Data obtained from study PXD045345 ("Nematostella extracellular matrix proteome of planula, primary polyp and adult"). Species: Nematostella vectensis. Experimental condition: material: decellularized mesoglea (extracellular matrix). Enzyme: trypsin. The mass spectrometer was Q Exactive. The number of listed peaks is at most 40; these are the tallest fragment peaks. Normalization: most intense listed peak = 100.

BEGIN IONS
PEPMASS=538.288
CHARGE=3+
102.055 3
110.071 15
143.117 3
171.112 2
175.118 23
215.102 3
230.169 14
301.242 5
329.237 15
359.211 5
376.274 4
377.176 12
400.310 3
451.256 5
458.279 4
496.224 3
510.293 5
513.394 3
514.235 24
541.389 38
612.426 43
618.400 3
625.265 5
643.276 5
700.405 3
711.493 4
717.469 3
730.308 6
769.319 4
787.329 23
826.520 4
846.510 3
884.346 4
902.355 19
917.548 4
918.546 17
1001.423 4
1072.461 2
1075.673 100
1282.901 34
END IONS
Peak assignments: {"y1 +R": 175.118, "y3 +SD": 377.176, "y4 +H": 514.235, "y5 +E": 643.276, "y6 +S": 730.308, "y7 +G": 787.329, "y8 +D": 902.355, "y9 +V": 1001.423, "y10 +A": 1072.461, "b1 +(+229.16)-V": 329.237, "b3 +VI": 541.389, "b4 +A": 612.426, "b5 +V": 711.493, "b6 +D": 826.520, "y4-H2O": 496.224, "y5-H2O": 625.265, "y7-H2O": 769.319, "y8-H2O": 884.346, "a1": 301.242, "a2": 400.310, "a3": 513.394, "int(AV-CO)": 143.117, "int(AV)": 171.112, "int(VD)": 215.102, "immonium E": 102.055, "immonium H": 110.071, "cleaved tag": 230.169}
Candidate peptides:
  (+229.16)-VVIAVDGSEHSDR (confident)
Modifications: a TMT 6/10/11-plex tag on the N-terminus; Bond coverage: 10 of 12; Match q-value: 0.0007; Measured neutral mass: 1611.842 Da